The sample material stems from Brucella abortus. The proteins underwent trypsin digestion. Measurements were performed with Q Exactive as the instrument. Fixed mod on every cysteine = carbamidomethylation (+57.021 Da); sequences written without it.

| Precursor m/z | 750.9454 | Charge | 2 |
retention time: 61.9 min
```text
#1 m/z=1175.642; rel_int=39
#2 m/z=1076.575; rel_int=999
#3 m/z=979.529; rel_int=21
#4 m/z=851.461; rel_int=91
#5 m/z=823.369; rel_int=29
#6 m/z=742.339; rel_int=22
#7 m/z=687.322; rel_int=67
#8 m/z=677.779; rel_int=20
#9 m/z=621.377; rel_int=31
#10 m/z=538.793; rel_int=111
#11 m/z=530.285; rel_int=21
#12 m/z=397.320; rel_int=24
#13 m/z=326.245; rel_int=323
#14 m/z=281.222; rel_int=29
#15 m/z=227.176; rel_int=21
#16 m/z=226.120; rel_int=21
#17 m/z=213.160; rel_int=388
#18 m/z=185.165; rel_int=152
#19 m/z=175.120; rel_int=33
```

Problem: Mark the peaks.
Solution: y1 +R 175.120 | y5 621.377 | y7 +TE 851.461 | y8 +Q 979.529 | y9 +P 1076.575 | y9++ 538.793 | y10 +V 1175.642 | b2 +VL 213.160 | b3 +L 326.245 | y9-NH3++ 530.285 | a2 185.165 | internal-PQ 226.120 | internal-LL 227.176

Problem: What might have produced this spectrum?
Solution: VLLVPQTEIGLYR - 0.99

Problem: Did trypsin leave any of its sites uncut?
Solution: Missed sites: 0.

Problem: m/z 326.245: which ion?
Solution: The ion observed at m/z 326.245 is b3. It represents the first 3 residues (VLL), charge 1+.

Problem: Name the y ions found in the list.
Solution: y1, y5, y7, y8, y9 and y10.

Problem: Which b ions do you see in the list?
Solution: b2 and b3.